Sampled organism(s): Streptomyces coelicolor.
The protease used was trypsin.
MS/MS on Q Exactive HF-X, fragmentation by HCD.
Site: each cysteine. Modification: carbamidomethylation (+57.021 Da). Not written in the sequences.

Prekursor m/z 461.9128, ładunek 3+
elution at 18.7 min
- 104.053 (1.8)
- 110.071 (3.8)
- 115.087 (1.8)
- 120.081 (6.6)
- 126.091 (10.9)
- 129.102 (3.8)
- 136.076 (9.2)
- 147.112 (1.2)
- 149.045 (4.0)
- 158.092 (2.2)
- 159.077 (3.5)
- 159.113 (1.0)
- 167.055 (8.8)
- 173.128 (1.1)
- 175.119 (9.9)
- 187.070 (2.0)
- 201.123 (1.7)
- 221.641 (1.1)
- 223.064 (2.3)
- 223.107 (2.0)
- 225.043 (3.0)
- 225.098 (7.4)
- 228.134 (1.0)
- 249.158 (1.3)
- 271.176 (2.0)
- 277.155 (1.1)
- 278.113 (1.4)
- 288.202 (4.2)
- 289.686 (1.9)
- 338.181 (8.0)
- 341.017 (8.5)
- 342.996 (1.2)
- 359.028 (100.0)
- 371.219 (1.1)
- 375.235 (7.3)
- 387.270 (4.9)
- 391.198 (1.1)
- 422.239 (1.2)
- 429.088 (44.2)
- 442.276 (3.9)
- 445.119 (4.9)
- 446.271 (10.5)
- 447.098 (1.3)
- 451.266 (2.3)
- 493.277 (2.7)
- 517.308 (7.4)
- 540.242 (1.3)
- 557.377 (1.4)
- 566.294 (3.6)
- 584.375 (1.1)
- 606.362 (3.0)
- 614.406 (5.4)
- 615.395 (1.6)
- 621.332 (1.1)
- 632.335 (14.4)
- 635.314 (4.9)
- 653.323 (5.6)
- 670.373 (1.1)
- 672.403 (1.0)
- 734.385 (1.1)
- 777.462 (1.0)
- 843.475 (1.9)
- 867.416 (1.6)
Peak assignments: y1 175.12; y2 288.20; y3 375.24; y4 446.27; y5 517.31; y6 632.34; b2 225.10; b3 338.18; b4 451.27; b5 566.29; b6 653.32; b8 867.42; y1-NH3 158.09; y2-NH3 271.18; b6-H2O 635.31; b7-H2O 734.39; H immonium 110.07
Peptide: SHLLDSVDAASLR (0.99)
Precursor mass error: +0.9 ppm; Cleavages seen: 11 of 12; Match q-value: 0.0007; Observed mass: 1382.717 Da; Order not shown by the fragments: S1-H2